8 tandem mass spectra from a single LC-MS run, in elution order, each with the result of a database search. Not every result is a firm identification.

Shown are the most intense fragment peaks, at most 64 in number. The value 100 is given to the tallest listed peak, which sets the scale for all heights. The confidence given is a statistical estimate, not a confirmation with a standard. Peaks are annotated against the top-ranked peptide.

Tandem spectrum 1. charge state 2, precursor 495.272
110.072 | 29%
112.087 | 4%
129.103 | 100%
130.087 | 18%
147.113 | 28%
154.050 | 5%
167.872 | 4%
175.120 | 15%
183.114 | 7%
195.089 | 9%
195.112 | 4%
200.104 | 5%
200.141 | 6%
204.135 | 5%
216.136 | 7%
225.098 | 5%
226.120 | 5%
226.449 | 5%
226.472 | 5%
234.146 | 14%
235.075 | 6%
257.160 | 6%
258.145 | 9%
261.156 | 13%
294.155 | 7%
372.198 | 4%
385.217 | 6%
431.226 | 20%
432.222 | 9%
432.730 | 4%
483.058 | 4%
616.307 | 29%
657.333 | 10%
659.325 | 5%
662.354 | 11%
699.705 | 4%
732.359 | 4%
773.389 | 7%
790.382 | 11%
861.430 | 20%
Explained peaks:
y(1) +K 147.11
y(2) +S 234.15
y(7) 662.35
y(9) +AQ 861.43
y(9)²⁺ 431.23
b(2) +KA 200.14
b(4) +QG 385.22
b(7) +ASN 657.33
y(1)-H2O 129.10
y(1)-NH3 130.09
y(2)-H2O 216.14
y(6)-H2O²⁺ 294.16
y(8)-NH3 773.39
b(2)-NH3 183.11
Call: KAQGASNVSK
Assignment confidence: 0.95
Explained intensity: 55% | Neutral mass: 988.529 Da

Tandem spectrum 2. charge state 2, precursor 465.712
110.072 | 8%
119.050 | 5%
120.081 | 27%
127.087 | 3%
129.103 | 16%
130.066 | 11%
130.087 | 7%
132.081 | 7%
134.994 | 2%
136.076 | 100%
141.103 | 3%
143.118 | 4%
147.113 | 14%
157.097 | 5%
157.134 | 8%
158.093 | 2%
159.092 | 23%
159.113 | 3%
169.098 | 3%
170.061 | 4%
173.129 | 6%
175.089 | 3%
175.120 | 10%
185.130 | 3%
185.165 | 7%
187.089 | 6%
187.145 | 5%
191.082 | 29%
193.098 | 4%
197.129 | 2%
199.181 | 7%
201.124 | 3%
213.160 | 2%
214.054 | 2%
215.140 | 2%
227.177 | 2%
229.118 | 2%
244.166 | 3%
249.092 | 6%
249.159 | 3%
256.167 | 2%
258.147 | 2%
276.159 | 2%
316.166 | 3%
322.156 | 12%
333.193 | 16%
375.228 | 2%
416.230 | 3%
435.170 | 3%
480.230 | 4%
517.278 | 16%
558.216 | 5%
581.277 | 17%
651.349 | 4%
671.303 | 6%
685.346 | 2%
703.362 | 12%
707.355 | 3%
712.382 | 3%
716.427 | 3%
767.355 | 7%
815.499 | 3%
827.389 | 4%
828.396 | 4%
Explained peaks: nothing assigned
Call: no peptide assigned
Neutral mass: 929.409 Da

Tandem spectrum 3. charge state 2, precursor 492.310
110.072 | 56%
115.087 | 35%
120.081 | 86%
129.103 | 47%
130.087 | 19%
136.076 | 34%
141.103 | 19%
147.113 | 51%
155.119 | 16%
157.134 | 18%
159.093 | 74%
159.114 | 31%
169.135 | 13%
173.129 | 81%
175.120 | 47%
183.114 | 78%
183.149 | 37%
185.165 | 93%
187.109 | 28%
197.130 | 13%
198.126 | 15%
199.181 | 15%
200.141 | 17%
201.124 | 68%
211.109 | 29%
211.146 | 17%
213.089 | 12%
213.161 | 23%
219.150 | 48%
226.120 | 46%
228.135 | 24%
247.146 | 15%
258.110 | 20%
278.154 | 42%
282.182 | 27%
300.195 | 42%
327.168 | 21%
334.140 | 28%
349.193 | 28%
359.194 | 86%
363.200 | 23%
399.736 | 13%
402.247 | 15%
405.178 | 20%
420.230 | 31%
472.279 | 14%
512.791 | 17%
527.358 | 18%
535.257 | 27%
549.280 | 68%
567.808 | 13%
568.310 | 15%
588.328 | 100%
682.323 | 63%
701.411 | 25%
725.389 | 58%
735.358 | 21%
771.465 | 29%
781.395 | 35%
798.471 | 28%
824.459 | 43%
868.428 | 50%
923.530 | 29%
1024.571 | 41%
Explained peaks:
y(1) +K 147.11
y(3) +PD 359.19
y(4) +L 472.28
y(7) +SVL 771.47
b(2) +VI 213.16
b(3) +S 300.20
y(1)-H2O 129.10
y(1)-NH3 130.09
b(3)-H2O 282.18
a(2) 185.17
Call: VISVLLPDK
Assignment confidence: 0.75
Neutral mass: 982.605 Da
Looks chimeric with: LSVFDAAMK, 2+, precursor 491.26. Ions: b(2) 201.12, y(2) 278.15, y(3) 349.19, y(4) 420.23, y(5) 535.26, y(6) 682.32, y(7) 781.40, y(8) 868.43

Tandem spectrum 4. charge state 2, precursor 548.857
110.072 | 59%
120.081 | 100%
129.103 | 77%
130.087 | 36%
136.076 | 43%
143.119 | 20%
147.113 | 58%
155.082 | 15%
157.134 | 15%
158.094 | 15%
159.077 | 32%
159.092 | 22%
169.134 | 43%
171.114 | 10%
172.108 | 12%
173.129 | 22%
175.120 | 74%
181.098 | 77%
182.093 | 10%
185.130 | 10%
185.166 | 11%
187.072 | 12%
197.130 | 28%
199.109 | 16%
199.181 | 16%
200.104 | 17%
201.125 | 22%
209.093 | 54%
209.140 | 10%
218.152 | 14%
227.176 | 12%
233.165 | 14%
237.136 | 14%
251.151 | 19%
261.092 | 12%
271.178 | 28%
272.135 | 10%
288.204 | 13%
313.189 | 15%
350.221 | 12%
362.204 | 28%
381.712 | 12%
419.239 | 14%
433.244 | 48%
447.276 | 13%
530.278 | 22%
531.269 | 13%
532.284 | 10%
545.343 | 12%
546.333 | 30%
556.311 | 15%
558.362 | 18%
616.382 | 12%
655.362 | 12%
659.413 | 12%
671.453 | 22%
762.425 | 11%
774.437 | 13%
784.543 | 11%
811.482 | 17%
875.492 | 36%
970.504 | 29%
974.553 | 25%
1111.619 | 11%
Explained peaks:
y(1) +K 147.11
y(5) 558.36
y(6) +L 671.45
y(7) +L 784.54
b(2) +QA 200.10
b(3) +L 313.19
y(1)-H2O 129.10
y(1)-NH3 130.09
b(2)-H2O 182.09
a(2) 172.11
Call: QALLLAQVLK
Assignment confidence: 0.75
Neutral mass: 1095.699 Da

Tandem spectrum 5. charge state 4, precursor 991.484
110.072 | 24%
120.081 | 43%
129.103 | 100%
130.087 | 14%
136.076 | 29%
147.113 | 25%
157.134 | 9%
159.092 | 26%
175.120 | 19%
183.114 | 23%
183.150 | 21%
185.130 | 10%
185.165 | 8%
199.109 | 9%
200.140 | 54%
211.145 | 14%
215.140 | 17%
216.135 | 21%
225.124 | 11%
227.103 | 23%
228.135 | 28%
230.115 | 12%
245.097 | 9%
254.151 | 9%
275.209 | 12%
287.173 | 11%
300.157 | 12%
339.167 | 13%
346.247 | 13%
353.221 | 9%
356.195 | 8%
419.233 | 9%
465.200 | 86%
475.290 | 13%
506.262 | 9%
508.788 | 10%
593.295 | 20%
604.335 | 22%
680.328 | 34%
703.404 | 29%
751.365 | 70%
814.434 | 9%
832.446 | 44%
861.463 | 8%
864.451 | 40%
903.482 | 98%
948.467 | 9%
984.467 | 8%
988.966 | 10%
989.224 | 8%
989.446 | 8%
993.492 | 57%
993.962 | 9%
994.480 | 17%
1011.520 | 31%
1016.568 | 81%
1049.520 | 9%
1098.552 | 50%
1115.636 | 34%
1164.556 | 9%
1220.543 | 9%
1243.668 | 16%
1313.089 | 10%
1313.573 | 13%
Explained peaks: nothing assigned
Call: no peptide assigned
Neutral mass: 3961.907 Da

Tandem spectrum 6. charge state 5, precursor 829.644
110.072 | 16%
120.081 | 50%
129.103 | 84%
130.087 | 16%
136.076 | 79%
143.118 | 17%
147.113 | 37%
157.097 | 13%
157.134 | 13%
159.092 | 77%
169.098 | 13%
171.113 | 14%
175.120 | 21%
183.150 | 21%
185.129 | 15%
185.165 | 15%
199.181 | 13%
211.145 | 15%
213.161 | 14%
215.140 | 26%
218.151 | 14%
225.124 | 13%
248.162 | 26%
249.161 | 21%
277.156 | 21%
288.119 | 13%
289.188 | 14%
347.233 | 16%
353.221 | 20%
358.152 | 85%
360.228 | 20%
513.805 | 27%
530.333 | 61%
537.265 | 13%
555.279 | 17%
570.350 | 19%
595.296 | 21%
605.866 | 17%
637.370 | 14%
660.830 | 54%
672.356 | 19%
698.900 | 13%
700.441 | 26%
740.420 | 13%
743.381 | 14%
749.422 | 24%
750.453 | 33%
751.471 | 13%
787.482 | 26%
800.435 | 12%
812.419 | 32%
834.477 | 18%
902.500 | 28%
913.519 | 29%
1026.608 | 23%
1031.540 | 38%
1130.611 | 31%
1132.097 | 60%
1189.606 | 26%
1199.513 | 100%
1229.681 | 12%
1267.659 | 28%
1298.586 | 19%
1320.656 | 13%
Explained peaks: nothing assigned
Call: no reliable match
Neutral mass: 4143.184 Da

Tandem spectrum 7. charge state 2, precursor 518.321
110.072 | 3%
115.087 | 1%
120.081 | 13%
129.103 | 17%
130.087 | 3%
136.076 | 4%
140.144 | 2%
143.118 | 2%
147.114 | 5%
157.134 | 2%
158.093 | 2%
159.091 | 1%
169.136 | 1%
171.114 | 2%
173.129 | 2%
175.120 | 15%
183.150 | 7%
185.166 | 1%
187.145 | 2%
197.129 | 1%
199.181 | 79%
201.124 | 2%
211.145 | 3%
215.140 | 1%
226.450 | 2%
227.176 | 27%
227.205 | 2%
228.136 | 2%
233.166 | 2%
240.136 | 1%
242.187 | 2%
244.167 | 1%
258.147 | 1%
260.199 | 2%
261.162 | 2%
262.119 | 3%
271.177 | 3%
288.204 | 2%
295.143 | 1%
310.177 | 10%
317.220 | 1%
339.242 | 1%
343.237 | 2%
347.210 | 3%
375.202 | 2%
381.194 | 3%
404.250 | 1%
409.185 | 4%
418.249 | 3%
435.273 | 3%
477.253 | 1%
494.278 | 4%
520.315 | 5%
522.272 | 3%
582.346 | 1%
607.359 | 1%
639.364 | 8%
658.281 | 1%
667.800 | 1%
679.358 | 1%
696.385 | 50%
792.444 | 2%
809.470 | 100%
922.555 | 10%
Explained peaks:
y(1) +R 175.12
y(2) +I 288.20
y(3) +F 435.27
y(4) +F 582.35
y(5) +G 639.36
y(6) +G 696.39
y(7) +L 809.47
y(8) +I 922.56
b(2) +II 227.18
y(1)-NH3 158.09
y(2)-NH3 271.18
y(3)-NH3 418.25
y(6)-NH3 679.36
y(7)-NH3 792.44
a(2) 199.18
internal LG-CO 143.12
internal LG 171.11
internal LGG 228.14
internal FI-CO 233.17
internal FI 261.16
internal GGF 262.12
internal FF 295.14
internal LGGF 375.20
imm F 120.08
Call: IILGGFFIR
Assignment confidence: 0.99
Explained intensity: 75% | Neutral mass: 1034.627 Da

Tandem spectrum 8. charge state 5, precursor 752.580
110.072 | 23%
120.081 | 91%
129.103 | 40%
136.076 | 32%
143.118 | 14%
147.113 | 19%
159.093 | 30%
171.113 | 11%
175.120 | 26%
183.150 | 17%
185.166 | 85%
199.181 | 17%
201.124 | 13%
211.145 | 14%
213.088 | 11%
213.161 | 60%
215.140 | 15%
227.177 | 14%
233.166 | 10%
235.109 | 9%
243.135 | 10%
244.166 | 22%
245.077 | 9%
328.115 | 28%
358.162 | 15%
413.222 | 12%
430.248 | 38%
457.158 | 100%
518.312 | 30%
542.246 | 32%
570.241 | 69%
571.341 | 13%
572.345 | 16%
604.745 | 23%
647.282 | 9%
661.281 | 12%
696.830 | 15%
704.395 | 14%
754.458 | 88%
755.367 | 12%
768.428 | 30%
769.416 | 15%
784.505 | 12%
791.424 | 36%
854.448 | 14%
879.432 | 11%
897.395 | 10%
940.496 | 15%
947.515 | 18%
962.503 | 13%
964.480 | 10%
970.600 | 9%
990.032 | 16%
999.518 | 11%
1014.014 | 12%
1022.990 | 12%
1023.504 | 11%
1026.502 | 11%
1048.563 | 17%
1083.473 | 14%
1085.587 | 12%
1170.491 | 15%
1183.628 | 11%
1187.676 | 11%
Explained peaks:
y(1) +R 175.12
y(7) 879.43
y(8) +F 1026.50
y(15)²⁺ 854.45
b(12)²⁺ 696.83
imm F 120.08
Call: KEEKPTSMNAFELISMSQGLNLGNLFDEQGFKR
Assignment confidence: 0.60
Neutral mass: 3757.864 Da

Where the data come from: Digested with trypsin. The method of fragmentation was HCD.